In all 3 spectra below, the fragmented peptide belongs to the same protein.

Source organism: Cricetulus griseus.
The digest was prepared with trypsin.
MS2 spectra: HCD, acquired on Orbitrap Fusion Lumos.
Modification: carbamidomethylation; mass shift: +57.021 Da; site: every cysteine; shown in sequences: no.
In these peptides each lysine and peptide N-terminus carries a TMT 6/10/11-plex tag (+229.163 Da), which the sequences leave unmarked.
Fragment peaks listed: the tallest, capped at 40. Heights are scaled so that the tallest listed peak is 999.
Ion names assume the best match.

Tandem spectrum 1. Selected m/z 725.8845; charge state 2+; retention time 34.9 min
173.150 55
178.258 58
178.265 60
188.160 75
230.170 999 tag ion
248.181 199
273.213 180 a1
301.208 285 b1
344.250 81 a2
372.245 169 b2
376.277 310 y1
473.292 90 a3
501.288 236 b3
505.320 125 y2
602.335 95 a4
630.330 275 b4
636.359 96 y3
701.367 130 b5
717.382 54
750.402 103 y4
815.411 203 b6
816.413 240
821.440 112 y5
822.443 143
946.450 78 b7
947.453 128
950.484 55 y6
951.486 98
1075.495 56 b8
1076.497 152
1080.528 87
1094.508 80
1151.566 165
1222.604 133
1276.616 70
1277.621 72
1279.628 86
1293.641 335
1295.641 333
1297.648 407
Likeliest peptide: AAEEANMEK, 0.99

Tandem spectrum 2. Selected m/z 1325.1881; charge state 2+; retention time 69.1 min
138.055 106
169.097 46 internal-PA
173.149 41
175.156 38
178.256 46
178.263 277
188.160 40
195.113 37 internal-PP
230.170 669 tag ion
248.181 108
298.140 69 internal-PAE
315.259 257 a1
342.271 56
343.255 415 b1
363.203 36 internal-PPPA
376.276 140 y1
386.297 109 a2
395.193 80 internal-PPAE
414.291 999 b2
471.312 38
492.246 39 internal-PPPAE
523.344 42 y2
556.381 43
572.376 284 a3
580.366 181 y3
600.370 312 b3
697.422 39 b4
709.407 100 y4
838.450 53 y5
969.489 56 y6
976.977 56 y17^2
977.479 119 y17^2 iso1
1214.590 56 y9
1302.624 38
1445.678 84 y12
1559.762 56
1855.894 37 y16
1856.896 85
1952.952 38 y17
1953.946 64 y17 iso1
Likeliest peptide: IAWPPPAELGSSGSTMEEGFK, 0.99

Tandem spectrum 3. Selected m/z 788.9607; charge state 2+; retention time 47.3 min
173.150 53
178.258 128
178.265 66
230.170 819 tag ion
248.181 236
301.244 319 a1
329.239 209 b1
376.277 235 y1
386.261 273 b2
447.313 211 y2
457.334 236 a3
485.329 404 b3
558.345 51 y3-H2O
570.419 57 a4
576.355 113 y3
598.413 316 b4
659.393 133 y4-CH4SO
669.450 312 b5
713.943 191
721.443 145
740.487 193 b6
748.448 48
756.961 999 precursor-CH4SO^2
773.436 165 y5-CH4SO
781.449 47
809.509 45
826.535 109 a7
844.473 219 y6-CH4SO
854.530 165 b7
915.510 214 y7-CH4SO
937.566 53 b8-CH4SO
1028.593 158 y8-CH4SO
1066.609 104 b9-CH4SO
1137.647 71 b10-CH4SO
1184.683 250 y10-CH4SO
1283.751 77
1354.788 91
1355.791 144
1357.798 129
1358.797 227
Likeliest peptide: VGVLAANM(+15.99)EAK, 0.99

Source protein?
LIM domain and actin binding 1 (Lima1, G3HX69).

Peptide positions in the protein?
AAEEANMEK (44-52), VGVLAANMEAK (501-511), IAWPPPAELGSSGSTMEEGFK (530-550).

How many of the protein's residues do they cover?
They account for 41 of the protein's 759 residues (5%).